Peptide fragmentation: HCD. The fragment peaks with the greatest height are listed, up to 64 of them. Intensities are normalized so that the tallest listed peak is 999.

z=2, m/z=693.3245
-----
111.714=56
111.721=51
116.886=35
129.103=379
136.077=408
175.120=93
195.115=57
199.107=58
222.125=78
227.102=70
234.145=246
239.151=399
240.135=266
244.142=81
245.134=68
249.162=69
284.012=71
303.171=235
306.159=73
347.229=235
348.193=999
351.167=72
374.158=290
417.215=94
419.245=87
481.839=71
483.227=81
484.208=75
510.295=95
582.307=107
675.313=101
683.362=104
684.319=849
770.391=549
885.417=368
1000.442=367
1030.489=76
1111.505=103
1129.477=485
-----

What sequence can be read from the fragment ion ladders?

Precursor record: m/z 693.3245 | charge 2+ | neutral mass 1384.634 Da.

Beginning at water plus a proton (19.018), read the y ions from the C-terminus:
y1 175.120: +156.102 = R
y2 306.159: +131.039 = M
y3 419.245: +113.086 = L/I
y4 582.307: +163.062 = Y
y5 683.362: +101.055 = T
y6 770.391: +87.029 = S
y7 885.417: +115.026 = possibly D
y8 1000.442: +115.025 = D
y9 1129.477: +129.035 = E
Final y -> MH+: 256.16 = a gap that may be K + Q (this step gives no order)

These singly charged ions give only part of the sequence: (256.16 Da)ED(115.026 Da)STYLMR. Read L as L or I.

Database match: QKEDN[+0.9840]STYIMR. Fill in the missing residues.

Gap 256.16 -> QK (256.154)
Gap 115.026 -> N[+0.9840] (115.027)
The whole peptide comes to 1384.629 Da, against 1384.634 measured.

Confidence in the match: 0.99
Matched peaks: 136.077 Imm-Y, 175.120 y1, 239.151 b2-H2O, 240.135 b2-NH3, 245.134 IM internal, 306.159 y2, 419.245 y3, 483.227 b4-H2O, 484.208 b8++, 582.307 y4, 683.362 y5, 684.319 prec-H2O++, 770.391 y6, 885.417 y7, 1000.442 y8, 1129.477 y9